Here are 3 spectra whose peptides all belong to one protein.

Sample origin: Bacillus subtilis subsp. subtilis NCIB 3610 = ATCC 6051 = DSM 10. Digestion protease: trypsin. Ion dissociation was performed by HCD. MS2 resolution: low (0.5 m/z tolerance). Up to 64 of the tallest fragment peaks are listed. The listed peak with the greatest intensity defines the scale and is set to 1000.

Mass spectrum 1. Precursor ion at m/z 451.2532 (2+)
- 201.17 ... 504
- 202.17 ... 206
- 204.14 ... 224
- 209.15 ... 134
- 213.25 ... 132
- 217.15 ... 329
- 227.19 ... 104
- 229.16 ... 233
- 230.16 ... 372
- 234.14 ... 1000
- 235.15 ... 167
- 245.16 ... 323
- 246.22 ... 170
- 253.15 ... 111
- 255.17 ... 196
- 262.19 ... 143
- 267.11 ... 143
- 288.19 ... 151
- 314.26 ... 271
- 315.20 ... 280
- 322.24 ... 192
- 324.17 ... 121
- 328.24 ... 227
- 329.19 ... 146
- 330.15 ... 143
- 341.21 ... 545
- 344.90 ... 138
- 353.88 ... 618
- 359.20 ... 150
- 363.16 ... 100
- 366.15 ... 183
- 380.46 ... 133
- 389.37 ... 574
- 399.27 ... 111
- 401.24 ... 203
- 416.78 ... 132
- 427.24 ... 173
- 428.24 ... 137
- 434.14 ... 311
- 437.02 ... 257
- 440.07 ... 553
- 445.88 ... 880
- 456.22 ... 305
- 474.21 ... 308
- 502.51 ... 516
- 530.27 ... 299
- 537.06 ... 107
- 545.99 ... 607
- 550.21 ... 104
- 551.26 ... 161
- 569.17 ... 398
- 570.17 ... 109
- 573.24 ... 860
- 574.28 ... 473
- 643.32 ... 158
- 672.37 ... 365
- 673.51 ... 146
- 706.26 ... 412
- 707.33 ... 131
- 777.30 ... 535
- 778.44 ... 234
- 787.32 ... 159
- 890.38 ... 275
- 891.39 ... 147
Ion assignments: 359.20: y3 +LVK, 474.21: y4 +D, 573.24: y5 +V, 672.37: y6 +V, 787.32: y7 +D, 230.16: b2 +ND, 341.21: y3-H2O, 673.51: y6 isotope
Top hit: NDVVDLVK, 0.99

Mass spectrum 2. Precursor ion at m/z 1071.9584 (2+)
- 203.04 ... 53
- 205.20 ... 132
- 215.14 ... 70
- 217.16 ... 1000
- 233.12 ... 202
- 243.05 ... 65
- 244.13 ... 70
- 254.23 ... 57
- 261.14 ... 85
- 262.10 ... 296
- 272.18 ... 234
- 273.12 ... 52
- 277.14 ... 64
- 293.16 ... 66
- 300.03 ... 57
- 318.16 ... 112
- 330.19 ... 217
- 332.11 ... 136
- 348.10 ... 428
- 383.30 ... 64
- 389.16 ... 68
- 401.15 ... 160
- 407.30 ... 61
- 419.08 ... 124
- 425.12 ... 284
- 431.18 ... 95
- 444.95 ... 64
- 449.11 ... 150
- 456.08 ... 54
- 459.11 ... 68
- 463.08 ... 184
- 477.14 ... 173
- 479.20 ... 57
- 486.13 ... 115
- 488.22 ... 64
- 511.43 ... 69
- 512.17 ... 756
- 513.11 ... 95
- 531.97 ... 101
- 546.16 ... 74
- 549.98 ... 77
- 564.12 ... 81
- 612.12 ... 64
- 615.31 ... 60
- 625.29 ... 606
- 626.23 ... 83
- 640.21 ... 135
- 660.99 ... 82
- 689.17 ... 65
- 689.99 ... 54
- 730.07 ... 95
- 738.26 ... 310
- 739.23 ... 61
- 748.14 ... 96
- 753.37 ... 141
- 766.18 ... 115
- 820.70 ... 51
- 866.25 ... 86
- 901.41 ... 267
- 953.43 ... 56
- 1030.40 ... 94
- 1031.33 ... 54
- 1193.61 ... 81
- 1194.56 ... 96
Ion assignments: 262.10: y2 +DK, 425.12: y3 +Y, 512.17: y4 +S, 625.29: y5 +L, 738.26: y6 +L, 901.41: y7 +Y, 1030.40: y8 +E, 1193.61: y9 +Y, 217.16: b2 +SE, 348.10: b3 +M, 449.11: b4 +T, 564.12: b5 +D, 766.18: b7 +DS, 244.13: y2-H2O, 330.19: b3-H2O, 431.18: b4-H2O, 546.16: b5-H2O, 748.14: b7-H2O, 513.11: y4 isotope, 626.23: y5 isotope, 739.23: y6 isotope, 1031.33: y8 isotope
Top hit: SEMTDDSPSYEYLLSYDK, 0.99

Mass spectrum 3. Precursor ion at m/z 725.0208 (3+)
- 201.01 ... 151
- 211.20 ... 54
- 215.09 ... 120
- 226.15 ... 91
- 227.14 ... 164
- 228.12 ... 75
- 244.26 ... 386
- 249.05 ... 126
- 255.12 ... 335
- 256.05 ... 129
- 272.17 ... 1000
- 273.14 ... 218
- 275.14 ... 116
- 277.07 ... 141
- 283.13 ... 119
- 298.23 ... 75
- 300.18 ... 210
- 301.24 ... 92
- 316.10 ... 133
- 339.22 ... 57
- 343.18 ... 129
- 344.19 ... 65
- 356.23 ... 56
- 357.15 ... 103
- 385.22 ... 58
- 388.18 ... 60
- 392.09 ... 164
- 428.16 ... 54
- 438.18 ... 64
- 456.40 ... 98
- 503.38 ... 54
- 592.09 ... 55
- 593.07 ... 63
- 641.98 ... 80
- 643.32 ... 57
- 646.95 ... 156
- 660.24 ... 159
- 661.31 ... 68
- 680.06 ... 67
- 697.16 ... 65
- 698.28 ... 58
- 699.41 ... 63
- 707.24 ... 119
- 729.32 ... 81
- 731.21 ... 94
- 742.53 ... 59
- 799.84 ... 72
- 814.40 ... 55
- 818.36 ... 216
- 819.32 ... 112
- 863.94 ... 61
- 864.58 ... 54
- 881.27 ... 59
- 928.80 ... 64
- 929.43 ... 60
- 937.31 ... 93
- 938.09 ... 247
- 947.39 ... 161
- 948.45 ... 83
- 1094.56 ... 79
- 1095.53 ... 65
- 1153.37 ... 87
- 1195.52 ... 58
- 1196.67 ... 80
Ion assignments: 275.14: y2 +KK, 388.18: y3 +I, 660.24: y6 +GTN, 731.21: y7 +A, 818.36: y8 +S, 947.39: y9 +E, 1094.56: y10 +F, 1195.52: y11 +T, 641.98: y12++ +S, 799.84: y15++ +DAE, 863.94: y16++ +E, 937.31: y17++ +F, 300.18: b2 +WI, 643.32: y6-NH3, 929.43: y9-H2O, 272.17: a2, 661.31: y6 isotope, 819.32: y8 isotope, 948.45: y9 isotope, 1095.53: y10 isotope
Top hit: WIFEDAESTFESAGTNIKK, 0.99

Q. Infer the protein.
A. Uncharacterized membrane protein YvbJ (yvbJ, O32247).

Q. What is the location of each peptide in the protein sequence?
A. NDVVDLVK (219-226), SEMTDDSPSYEYLLSYDK (422-439), WIFEDAESTFESAGTNIKK (444-462).

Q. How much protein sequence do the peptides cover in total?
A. 45/605 residues (7%).